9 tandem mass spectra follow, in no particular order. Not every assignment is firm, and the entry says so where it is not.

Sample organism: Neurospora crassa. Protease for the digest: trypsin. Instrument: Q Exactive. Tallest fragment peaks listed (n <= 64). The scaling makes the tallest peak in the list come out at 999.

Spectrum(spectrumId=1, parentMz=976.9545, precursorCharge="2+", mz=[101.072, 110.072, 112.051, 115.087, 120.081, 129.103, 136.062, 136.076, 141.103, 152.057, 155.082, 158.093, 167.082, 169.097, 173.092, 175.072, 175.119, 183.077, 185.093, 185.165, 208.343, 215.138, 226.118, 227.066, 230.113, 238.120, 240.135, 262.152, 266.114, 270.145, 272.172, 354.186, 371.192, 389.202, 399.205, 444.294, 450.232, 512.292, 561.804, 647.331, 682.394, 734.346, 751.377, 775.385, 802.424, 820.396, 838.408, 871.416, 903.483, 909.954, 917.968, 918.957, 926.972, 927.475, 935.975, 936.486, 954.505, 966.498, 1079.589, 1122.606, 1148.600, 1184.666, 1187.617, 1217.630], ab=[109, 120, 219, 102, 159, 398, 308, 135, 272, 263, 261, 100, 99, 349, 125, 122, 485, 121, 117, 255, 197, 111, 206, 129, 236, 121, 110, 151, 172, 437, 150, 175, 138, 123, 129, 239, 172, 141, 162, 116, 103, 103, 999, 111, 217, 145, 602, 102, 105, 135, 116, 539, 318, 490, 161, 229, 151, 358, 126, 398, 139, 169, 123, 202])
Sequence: SSLTSGSSS[+79.9663]IKSPGFSTSR
Certainty: 0.65
Also possible: SSLTSGSS[+79.9663]SIKSPGFSTSR 0.10; SSLTSGS[+79.9663]SSIKSPGFSTSR 0.10; SSLTS[+79.9663]GSSSIKSPGFSTSR 0.05
Same sequence; the site is what is uncertain.
Source protein: DUF1688-domain-containing protein (NCU01240, V5IMX0)
Location: 25-43
Observed mass: 1951.894 Da
Identified fragments (first sequence): y7 = 751.377, y8 = 838.408, y1 = 175.119, b3-H2O = 270.145, y9 = 966.498, y4 = 450.232, immonium F = 120.081, y2 = 262.152, y8-H2O = 820.396, y11-H3PO4 = 1148.600, b4-H2O = 371.192, y10 = 1079.589, b4 = 389.202, b2 = 175.072, y7-NH3 = 734.346, y1-NH3 = 158.093

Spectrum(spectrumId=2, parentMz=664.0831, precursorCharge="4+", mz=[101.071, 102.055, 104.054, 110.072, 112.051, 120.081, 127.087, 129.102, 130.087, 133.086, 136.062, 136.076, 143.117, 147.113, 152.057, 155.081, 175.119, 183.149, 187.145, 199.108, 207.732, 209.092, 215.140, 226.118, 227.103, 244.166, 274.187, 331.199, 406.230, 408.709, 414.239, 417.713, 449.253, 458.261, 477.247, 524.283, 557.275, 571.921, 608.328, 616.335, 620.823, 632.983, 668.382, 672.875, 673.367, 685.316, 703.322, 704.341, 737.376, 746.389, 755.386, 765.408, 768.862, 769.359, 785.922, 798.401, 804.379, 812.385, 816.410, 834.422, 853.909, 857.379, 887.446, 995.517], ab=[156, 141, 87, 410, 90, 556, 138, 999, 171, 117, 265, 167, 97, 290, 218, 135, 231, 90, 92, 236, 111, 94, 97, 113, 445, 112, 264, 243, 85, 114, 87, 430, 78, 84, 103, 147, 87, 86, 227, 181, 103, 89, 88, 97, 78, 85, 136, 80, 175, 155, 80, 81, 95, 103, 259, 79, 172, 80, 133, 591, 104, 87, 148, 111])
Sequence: KLTDYKSS[+79.9663]PHVEAAVIPETTSTAK
Certainty: 0.45
Also possible: KLTDY[+79.9663]KSSPHVEAAVIPETTSTAK 0.25; KLTDYKS[+79.9663]SPHVEAAVIPETTSTAK 0.15
Same sequence; the site is what is uncertain.
Source protein: 3-isopropylmalate dehydratase (leu-2, Q7RZ87)
Location: 479-502
Observed mass: 2652.303 Da
Identified fragments (first sequence): y1-H2O = 129.102, y8 = 834.422, y8++ = 417.713, immonium H = 110.072, y1 = 147.113, y6 = 608.328, y7 = 737.376, b14++ = 804.379, y1-NH3 = 130.087, immonium Y = 136.076, immonium E = 102.055, y8-H2O = 816.410, y8-H2O++ = 408.709, b15++ = 853.909, b13++ isotope = 769.359, b13++ = 768.862, y4 = 406.230, b4 = 458.261, b14-H3PO4++ = 755.386

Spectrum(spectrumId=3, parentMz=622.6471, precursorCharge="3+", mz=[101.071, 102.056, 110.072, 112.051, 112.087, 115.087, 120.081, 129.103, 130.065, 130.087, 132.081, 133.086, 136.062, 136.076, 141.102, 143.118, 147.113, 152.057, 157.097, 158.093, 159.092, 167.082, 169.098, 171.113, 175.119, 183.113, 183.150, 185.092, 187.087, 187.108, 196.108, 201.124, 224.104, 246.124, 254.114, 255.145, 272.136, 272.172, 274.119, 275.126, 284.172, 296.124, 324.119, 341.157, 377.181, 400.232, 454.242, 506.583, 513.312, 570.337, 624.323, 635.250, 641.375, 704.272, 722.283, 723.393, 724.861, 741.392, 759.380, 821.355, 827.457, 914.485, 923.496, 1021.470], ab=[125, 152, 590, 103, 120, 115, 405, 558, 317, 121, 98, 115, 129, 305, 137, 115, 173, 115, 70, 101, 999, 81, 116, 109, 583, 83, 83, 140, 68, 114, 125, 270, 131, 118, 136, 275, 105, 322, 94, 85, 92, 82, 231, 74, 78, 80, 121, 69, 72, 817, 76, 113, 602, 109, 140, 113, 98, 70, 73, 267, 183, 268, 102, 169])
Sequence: RDS[+79.9663]LTSVLSWAGLQPR
Certainty: 0.95
Also possible: none
Molecular formula: C78H129N24O27P
Bonds covered: 9 of 15
Source protein: Uncharacterized protein (NCU04291, Q1K780)
Location: 18-33
Observed mass: 1864.919 Da
Identified fragments: immonium W = 159.092, y5 = 570.337, y6 = 641.375, y1 = 175.119, y2 = 272.172, y2-NH3 = 255.145, internal LS = 201.124, y8 = 914.485, b7-H2O = 821.355, y7 = 827.457, b9-H2O = 1021.470, b6-H2O = 722.283, immonium Q = 101.071, b4-H3PO4 = 454.242, immonium R-NH3 = 112.087, internal SW-CO = 246.124, internal SV-H2O = 169.098, internal GL-CO = 143.118, internal SV = 187.108, b5-H2O = 635.250, internal GL = 171.113, b2 = 272.136, y1-NH3 = 158.093, internal SW = 274.119, internal LS-H2O = 183.113, y3 = 400.232, b3-H3PO4 = 341.157, y4 = 513.312, b7-H3PO4 = 741.392

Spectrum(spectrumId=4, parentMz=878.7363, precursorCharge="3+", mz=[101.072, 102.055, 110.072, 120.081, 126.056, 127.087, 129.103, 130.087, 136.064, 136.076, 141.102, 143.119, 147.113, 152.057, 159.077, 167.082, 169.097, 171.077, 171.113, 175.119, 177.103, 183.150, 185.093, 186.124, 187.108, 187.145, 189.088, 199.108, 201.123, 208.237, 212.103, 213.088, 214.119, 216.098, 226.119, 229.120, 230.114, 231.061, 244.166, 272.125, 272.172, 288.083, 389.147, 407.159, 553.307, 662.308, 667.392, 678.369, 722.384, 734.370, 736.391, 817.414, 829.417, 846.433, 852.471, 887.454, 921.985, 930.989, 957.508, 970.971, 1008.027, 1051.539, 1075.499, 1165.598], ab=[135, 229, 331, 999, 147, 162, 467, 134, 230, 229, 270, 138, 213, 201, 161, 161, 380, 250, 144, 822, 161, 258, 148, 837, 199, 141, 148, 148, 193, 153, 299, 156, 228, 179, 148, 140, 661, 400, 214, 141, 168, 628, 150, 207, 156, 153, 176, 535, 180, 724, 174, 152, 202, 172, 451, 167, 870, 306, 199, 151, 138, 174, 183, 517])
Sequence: DDGFSTAPIGGGRGT[+79.9663]PTDNAGPPGAIR
Certainty: 0.90
Also possible: none
Molecular formula: C107H169N34O42P
Bonds covered: 7 of 26
Source protein: TMEM1 family protein (NCU02225, Q7S4G8)
Location: 93-119
Observed mass: 2633.187 Da
Identified fragments: immonium F = 120.081, y20-H3PO4++ = 921.985, y1 = 175.119, b3 = 288.083, y12 = 1165.598, y9 = 852.471, b2 = 231.061, internal DGFS = 407.159, y21-H3PO4++ = 957.508, y7 = 667.392, y23-H3PO4++ = 1051.539, y20++ = 970.971, internal AGP = 226.119, y22-H3PO4++ = 1008.027

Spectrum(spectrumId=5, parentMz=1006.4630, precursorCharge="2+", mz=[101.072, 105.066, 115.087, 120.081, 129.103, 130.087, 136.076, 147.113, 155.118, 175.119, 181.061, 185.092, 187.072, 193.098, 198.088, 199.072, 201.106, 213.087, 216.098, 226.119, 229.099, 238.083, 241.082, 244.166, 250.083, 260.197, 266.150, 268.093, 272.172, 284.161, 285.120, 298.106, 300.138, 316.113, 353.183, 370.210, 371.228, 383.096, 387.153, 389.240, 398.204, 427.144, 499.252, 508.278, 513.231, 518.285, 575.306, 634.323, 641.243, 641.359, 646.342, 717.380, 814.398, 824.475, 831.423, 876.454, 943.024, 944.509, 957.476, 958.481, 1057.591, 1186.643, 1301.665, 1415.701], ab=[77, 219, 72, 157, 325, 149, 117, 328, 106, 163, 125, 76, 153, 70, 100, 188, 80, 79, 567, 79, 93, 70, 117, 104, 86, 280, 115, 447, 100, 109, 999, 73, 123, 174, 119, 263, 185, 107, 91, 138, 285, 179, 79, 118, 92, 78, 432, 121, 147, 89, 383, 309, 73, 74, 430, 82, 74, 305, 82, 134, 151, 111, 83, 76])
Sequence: SQS[+79.9663]LTNDELLNAAGEELK
Certainty: 0.95
Also possible: none
Molecular formula: C80H135N22O36P
Bonds covered: 15 of 17
Source protein: Uncharacterized protein (NCU04324, Q1K716)
Location: 63-80
Observed mass: 2010.911 Da
Identified fragments: b3-H3PO4 = 285.120, b2 = 216.098, y5 = 575.306, y8 = 831.423, y6 = 646.342, y1 = 147.113, y1-H2O = 129.103, y7 = 717.380, y9 = 944.509, b4-H3PO4 = 398.204, y2 = 260.197, internal LNAA = 370.210, b2-NH3 = 199.072, y3-H2O = 371.228, internal GEE = 316.113, internal GE = 187.072, y10 = 1057.591, y1-NH3 = 130.087, y3 = 389.240, y11 = 1186.643, b3 = 383.096, b2-H2O = 198.088, internal AGEE = 387.153, y12 = 1301.665, precursor-H3PO4++ = 957.476, b5-H3PO4 = 499.252, y4 = 518.285, immonium Q = 101.072, y13 = 1415.701, internal GEE-H2O = 298.106, y8-NH3 = 814.398

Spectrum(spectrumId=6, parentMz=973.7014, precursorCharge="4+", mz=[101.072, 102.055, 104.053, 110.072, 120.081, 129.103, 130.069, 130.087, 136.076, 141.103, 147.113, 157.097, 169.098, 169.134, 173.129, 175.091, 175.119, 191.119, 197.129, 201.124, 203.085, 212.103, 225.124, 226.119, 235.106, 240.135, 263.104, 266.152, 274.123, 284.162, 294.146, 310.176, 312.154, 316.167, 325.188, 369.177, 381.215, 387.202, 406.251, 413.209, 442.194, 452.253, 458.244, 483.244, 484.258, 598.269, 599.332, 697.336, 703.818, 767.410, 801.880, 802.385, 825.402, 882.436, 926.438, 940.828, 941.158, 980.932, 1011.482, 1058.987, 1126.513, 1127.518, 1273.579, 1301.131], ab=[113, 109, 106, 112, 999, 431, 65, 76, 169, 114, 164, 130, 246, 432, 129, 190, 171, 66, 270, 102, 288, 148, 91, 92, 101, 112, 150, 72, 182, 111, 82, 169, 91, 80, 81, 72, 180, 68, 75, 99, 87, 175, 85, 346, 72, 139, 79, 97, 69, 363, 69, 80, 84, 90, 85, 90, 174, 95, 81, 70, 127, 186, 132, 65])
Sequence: MAAPVSEPNLGGS[+79.9663]PPRNHQAPVQDAYSNTQVDGHNR
Certainty: 0.65
Also possible: MAAPVS[+79.9663]EPNLGGSPPRNHQAPVQDAYSNTQVDGHNR 0.20; none of these 0.15
Same sequence; the site is what is uncertain.
Source protein: Serine/threonine-protein kinase (camk-4, V5IPS5)
Location: 45-80
Observed mass: 3890.776 Da
Identified fragments (first sequence): y4 = 483.244, b2 = 203.085, a2 = 175.091, y10 = 1127.518, b3 = 274.123, y1 = 175.119, immonium Y = 136.076, y5 = 598.269, y11-NH3 = 1273.579, immonium Q = 101.072, internal AAP = 240.135, immonium H = 110.072, internal PVS = 284.162, immonium E = 102.055, immonium M = 104.053, y7++ = 413.209, y6 = 697.336, y8 = 926.438, y7 = 825.402, internal PNL = 325.188, internal PVS-H2O = 266.152, y23++ = 1301.131

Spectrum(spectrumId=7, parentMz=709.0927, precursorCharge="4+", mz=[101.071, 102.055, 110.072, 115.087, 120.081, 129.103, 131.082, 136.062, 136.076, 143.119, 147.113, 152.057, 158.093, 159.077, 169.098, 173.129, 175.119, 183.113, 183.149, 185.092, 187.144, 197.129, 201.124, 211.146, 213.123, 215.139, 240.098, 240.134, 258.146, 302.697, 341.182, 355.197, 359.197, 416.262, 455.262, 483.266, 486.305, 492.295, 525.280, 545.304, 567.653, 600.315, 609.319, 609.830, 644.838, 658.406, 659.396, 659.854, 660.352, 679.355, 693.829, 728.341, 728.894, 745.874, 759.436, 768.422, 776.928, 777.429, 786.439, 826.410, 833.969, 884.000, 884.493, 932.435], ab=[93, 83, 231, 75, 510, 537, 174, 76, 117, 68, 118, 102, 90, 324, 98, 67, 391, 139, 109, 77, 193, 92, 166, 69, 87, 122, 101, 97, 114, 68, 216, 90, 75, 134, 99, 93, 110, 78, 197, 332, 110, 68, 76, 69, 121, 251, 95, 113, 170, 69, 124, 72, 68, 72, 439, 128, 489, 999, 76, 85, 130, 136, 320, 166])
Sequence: RVGTS[+79.9663]PRPESPAASNSGDDLTIEQLR
Certainty: 0.40
Also possible: RVGTSPRPES[+79.9663]PAASNSGDDLTIEQLR 0.35; RVGT[+79.9663]SPRPESPAASNSGDDLTIEQLR 0.10
Same sequence; the site is what is uncertain.
Source protein: Actin cytoskeleton-regulatory complex protein pan-1 (pan-1, Q7SAT8)
Location: 672-697
Observed mass: 2832.342 Da
Identified fragments (first sequence): b2-NH3++ = 120.081, y6 = 759.436, y1 = 175.119, y4 = 545.304, b10-H3PO4++ = 525.280, b19-H3PO4++ = 932.435, y3 = 416.262, b13++ = 693.829, b13-H3PO4++ = 644.838, internal VGT = 258.146, internal PAA = 240.134, b5-H3PO4 = 483.266, immonium Q = 101.071, y1-NH3 = 158.093, immonium E = 102.055, b12-H3PO4++ = 609.319, b14-H2O++ = 728.341

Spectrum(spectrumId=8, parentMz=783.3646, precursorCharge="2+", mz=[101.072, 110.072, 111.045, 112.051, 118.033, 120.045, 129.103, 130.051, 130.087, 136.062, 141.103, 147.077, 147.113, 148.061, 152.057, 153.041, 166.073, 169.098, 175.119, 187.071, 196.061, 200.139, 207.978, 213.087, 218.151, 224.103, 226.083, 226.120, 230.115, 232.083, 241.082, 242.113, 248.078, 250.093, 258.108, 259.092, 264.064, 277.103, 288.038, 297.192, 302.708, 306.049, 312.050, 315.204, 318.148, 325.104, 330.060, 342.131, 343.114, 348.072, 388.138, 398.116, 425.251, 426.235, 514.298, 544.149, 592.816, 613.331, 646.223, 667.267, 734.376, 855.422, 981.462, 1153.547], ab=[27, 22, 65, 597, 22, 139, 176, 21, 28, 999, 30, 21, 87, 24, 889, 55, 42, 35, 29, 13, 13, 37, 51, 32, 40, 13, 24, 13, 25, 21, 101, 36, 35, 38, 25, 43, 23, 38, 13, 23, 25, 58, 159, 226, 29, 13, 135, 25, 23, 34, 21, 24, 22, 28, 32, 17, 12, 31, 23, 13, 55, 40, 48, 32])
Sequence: KASTVGS[+79.9663]PDEAQPAK
Certainty: 0.75
Also possible: KAST[+79.9663]VGSPDEAQPAK 0.10; none of these 0.15
Same sequence; the site is what is uncertain.
Source protein: RanBD1 domain-containing protein (NCU06644, Q1K6W4)
Location: 401-415
Observed mass: 1564.715 Da
Identified fragments (first sequence): y3 = 315.204, y1-H2O = 129.103, y1 = 147.113, precursor-H3PO4++ = 734.376, y10-H3PO4 = 981.462, y2 = 218.151, y8 = 855.422, b2 = 200.139, y5 = 514.298, b12-H3PO4 = 1153.547, b7-H3PO4 = 613.331, y4-NH3 = 426.235, y1-NH3 = 130.087, immonium Q = 101.072, y3-H2O = 297.192, y4-H2O = 425.251

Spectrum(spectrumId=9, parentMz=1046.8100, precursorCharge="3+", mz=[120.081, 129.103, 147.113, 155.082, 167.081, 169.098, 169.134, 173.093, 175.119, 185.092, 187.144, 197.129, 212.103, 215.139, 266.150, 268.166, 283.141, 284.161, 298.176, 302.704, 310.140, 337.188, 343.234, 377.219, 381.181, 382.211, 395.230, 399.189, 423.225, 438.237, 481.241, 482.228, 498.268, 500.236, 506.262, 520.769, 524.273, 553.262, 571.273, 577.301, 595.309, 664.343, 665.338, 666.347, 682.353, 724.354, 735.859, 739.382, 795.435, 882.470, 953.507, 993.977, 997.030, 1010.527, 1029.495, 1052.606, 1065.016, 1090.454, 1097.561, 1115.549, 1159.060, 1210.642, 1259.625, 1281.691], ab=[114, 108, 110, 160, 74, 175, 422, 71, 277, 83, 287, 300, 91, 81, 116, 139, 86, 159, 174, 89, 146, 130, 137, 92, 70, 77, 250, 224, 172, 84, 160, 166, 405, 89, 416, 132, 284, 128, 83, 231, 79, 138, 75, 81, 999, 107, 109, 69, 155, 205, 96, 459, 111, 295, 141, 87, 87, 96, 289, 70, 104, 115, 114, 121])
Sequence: [-17.0265]-QPTITAESTAAPGGAFSPFGEPSGSGS[+79.9663]RAPSR
Certainty: 0.25
Also possible: [-17.0265]-QPTITAESTAAPGGAFSPFGEPSGSGSRAPS[+79.9663]R 0.25; [-17.0265]-QPTITAESTAAPGGAFSPFGEPS[+79.9663]GSGSRAPSR 0.20; [-17.0265]-QPTITAESTAAPGGAFSPFGEPSGS[+79.9663]GSRAPSR 0.20
Same sequence; the site is what is uncertain.
Source protein: EF hand domain-containing protein (NCU09469, Q7SC12)
Location: 825-856
Observed mass: 3137.408 Da
Identified fragments (first sequence): y21-H3PO4++ = 993.977, b5-H2O = 506.262, b5 = 524.273, y1 = 175.119, a4 = 395.230, b6-H2O = 577.301, b4 = 423.225, b3 = 310.140, y22-H3PO4++ = 1029.495, y11-H3PO4++ = 520.769, immonium F = 120.081, y15-H3PO4++ = 735.859, b7 = 724.354, y25-H3PO4++ = 1159.060, internal PGG = 212.103, y23-H3PO4++ = 1065.016, internal APGG = 283.141, b6 = 595.309